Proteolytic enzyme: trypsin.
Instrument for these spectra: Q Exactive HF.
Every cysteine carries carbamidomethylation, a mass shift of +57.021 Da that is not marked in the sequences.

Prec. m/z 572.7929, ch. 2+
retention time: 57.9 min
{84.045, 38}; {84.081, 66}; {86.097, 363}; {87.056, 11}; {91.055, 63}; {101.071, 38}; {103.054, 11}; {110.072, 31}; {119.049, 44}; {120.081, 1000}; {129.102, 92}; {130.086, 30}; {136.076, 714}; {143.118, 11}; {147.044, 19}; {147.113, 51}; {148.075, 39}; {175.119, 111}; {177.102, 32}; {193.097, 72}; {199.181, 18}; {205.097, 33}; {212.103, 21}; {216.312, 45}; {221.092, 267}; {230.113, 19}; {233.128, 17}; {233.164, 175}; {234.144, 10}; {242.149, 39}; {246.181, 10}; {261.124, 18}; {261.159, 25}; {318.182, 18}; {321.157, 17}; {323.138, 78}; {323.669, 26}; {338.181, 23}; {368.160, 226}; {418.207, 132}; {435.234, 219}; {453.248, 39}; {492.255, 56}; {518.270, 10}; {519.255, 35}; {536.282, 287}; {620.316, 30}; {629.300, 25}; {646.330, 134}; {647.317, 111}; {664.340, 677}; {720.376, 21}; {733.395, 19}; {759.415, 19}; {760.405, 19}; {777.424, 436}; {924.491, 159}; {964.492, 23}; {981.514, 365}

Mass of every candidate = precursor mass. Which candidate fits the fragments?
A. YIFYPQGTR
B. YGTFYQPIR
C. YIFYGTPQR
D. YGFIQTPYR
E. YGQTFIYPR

Selected: D, YGFIQTPYR.

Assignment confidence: 99%
Marked peaks:
imm. Q-NH3 84.045
imm. L/I 86.097
imm. Q 101.071
imm. F 120.081
imm. Y 136.076
y1 175.119
internal GF-CO 177.102
a2 193.097
internal GF 205.097
internal QT-H2O 212.103
b2 221.092
internal QT 230.113
internal PY-CO 233.128
internal FI-CO 233.164
internal IQ 242.149
internal PY 261.124
internal FI 261.159
internal GFI 318.182
y2-NH3 321.157
y5-H2O++ 323.669
y2 338.181
b3 368.160
y3-NH3 418.207
y3 435.234
y4-H2O 518.270
y4-NH3 519.255
y4 536.282
y5-H2O 646.330
y5-NH3 647.317
y5 664.340
y6-H2O 759.415
y6 777.424
y7 924.491
y8-NH3 964.492
y8 981.514